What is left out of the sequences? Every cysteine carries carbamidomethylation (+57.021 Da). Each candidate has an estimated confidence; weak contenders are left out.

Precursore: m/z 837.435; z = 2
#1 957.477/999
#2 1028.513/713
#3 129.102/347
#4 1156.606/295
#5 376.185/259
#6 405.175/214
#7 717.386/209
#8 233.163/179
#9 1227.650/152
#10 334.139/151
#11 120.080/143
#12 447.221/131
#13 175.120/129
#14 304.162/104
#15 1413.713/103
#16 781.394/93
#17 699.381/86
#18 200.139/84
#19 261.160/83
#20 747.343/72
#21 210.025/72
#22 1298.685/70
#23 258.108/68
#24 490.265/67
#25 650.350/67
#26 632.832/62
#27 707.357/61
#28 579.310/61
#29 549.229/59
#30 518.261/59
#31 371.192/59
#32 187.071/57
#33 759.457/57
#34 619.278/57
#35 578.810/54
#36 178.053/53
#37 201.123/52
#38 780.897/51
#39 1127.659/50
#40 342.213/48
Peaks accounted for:
120.080: Imm-F
175.120: y1
187.071: internal-DA
200.139: internal-AK
233.163: a2
258.108: internal-DAA
261.160: b2
304.162: y2
334.139: internal-FDA
342.213: internal-AAKA
376.185: b3
405.175: internal-FDAA
447.221: b4
490.265: a5
518.261: b5
578.810: y9++
579.310: y9++ 13C
619.278: y4
699.381: b7-H2O
707.357: y12++
717.386: b7
747.343: y5
780.897: y13++
781.394: y13++ 13C
957.477: y7
1028.513: y8
1156.606: y9
1227.650: y10
1298.685: y11
1413.713: y12
Best match: IFDAAKAPIQWEER
Estimated confidence: very strong
Other candidates: none
Molecular formula: C77H116N20O22; Share of listed intensity explained: 85%; Cleavages seen: 11 of 13; Residues whose order the peaks leave open: P8-I9, W11-E12

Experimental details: Organisms in this study: Homo sapiens and Mus musculus. Digest: trypsin. MS/MS acquired on Q Exactive.